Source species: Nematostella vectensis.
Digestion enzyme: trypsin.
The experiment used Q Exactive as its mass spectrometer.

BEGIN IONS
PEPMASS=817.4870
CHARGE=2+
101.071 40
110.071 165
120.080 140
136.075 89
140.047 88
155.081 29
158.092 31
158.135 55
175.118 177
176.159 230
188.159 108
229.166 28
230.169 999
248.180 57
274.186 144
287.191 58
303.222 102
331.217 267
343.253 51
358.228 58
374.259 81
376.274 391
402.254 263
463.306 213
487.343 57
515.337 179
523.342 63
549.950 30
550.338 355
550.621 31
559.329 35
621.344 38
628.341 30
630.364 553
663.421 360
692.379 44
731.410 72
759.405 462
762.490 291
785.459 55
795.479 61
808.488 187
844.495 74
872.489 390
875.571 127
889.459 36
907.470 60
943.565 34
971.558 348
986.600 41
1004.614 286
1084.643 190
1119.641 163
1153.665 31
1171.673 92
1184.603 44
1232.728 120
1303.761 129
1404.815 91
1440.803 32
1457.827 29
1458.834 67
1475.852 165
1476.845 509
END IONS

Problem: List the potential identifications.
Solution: (tmt)-TALDEIVLSSK(tmt)
Conf.: 0.90

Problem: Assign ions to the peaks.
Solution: [(230.169, "tag ion"), (303.222, "a1"), (331.217, "b1"), (374.259, "a2"), (376.274, "y1"), (402.254, "b2"), (463.306, "y2"), (487.343, "a3"), (515.337, "b3"), (550.338, "y3"), (630.364, "b4"), (663.421, "y4"), (731.410, "a5"), (759.405, "b5"), (762.490, "y5"), (808.488, "precursor-H2O(2+)"), (844.495, "a6"), (872.489, "b6"), (875.571, "y6"), (943.565, "a7"), (971.558, "b7"), (986.600, "y7-H2O"), (1004.614, "y7"), (1084.643, "b8"), (1119.641, "y8"), (1153.665, "b9-H2O"), (1171.673, "b9"), (1232.728, "y9"), (1303.761, "y10")]

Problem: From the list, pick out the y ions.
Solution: y1, y2, y3, y4, y5, y6, y7, y8, y9 and y10.

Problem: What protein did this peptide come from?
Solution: PH domain-containing protein (NEMVEDRAFT_v1g208676, A7S939), residues 461 to 471.

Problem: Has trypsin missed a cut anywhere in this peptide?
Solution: None.